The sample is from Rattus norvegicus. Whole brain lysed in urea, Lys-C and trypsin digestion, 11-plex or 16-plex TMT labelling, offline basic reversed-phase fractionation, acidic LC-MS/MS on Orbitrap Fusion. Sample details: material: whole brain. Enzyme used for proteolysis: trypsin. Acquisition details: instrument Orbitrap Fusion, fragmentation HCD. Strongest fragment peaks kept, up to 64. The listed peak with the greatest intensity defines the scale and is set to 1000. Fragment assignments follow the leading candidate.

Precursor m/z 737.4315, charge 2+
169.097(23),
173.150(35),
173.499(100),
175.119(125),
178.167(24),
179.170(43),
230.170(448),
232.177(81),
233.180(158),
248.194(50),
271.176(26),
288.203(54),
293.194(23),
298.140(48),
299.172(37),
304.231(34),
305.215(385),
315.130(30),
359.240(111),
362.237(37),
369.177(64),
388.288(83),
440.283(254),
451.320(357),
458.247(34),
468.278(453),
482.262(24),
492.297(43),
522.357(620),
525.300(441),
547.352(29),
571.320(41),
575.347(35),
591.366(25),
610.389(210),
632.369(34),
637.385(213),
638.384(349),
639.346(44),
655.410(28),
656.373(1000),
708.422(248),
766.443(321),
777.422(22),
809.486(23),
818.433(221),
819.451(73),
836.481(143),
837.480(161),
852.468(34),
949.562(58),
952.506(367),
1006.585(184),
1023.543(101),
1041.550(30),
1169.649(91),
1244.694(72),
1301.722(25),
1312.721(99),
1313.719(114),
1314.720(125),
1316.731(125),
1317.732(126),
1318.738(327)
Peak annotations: {"451.320": "y1+", "522.357": "y2+", "637.385": "y3+", "708.422": "y4+", "836.481": "y5+", "949.562": "y6+", "1006.585": "y7+", "468.278": "b1+", "525.300": "b2+", "638.384": "b3+", "766.443": "b4+", "837.480": "b5+", "952.506": "b6+", "1023.543": "b7+", "819.451": "y5-NH3+", "440.283": "a1+", "610.389": "a3+", "809.486": "a5+", "299.172": "GIQ internal", "315.130": "QAD internal", "305.215": "cleaved tag"}
Match: [TMTpro]-YGIQADAK[TMTpro] (prob. 99%)
Mods: a TMTpro tag on the N-terminus and a TMTpro tag on K8 | Mass error: +0.0 ppm | Share of listed intensity explained: 54% | From protein: FERM domain containing kindlin 2 (Fermt2, A0A8I6G699) | Residues: 318-325 | Protein's organism: Rattus norvegicus | Neutral mass: 1472.848 Da | Order not fixed by the main ion series: none